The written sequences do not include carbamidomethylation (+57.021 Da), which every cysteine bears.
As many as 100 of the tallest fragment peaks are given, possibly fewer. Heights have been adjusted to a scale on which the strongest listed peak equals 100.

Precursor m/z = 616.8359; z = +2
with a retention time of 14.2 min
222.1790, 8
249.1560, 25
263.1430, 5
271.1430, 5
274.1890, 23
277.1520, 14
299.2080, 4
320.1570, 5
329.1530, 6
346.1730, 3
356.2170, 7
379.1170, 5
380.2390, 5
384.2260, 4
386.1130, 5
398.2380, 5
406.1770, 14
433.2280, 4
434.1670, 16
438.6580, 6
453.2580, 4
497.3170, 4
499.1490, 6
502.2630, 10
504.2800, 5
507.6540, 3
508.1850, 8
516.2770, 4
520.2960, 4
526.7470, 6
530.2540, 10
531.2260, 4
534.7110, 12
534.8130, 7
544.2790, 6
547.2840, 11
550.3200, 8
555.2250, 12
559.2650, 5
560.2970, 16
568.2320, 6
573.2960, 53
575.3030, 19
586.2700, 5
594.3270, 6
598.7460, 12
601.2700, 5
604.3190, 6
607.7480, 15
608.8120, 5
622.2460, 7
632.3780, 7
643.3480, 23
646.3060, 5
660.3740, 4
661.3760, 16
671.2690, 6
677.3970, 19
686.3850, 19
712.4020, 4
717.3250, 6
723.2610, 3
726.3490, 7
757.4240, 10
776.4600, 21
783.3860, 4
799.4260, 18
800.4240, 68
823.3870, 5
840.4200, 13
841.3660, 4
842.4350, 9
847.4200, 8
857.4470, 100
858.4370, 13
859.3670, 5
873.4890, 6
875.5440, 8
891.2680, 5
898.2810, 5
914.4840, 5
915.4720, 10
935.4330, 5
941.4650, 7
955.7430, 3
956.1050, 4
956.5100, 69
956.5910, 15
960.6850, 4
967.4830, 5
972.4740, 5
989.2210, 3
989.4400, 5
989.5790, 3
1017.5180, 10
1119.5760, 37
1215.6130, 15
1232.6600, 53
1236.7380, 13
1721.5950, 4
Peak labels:
* 274.1890 = y2
* 573.2960 = y5
* 686.3850 = y6
* 800.4240 = y7
* 857.4470 = y8
* 956.5100 = y9
* 1119.5760 = y10
* 560.2970 = y10++
* 277.1520 = b2
* 547.2840 = b5
* 660.3740 = b6
* 757.4240 = b7
* 783.3860 = y7-NH3
* 840.4200 = y8-NH3
* 530.2540 = b5-NH3
* 643.3480 = b6-NH3
* 941.4650 = b9-H2O
* 249.1560 = a2
* 632.3780 = a6
* 1232.6600 = p
* 384.2260 = int VGNL
Candidate: IYVGNLPSDVR, probability 99%
Modified residues: none
Monoisotopic mass: 1231.6561 Da
Precursor mass error: +0.9 ppm
Explained intensity: 50%
Bonds covered: 8 of 10
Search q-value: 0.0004
Order taken from the database: S8-D9, V10-R11

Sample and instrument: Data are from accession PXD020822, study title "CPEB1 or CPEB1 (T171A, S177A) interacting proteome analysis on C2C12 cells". Taxonomy: Mus musculus. Experimental condition: strain: C2C12; material: myoblast cells; treatment: mVenus antibody immunoprecipitation; time: 48 hours after transfection; medium: DMEM with 10% fetal bovine serum. Proteolysis: trypsin. The mass spectrometer was timsTOF Pro.